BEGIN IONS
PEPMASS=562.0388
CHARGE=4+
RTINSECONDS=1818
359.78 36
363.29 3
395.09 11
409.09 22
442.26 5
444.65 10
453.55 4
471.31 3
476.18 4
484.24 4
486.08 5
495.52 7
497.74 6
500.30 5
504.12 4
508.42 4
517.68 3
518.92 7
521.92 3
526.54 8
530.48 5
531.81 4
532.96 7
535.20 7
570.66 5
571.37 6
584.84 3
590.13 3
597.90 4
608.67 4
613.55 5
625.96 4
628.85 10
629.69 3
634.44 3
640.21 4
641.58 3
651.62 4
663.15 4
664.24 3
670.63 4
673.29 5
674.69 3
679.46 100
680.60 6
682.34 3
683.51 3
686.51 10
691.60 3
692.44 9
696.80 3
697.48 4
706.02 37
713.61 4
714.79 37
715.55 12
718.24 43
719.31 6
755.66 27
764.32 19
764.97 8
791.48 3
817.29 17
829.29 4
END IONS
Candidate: (cam)-IRDEM(ox)VATEQERTPLQQK
Conf.: likely
Precursor neutral mass: 2244.126 Da
Peak assignments: y11^2 = 679.46, b5 = 718.24, y12-18^2 = 706.02, y12^2 = 714.79, b5^2 = 359.78, y13-18^2 = 755.66, b6^2 = 409.09, y13^2 = 764.32, b6 = 817.29, b7^2 = 444.65, y10^2 = 628.85, y17^3 = 692.44, b4 = 571.37, b5 13C = 719.31, b3 = 442.26

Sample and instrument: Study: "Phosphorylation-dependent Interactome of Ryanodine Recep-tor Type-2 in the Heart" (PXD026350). Organism(s): Mus musculus. Conditions of this sample: material: heart ventricle lysate. Digestion of the proteins employed trypsin. MS instrument: LTQ Orbitrap Discovery | fragmentation: CID. Fragment tolerance: 0.5 m/z.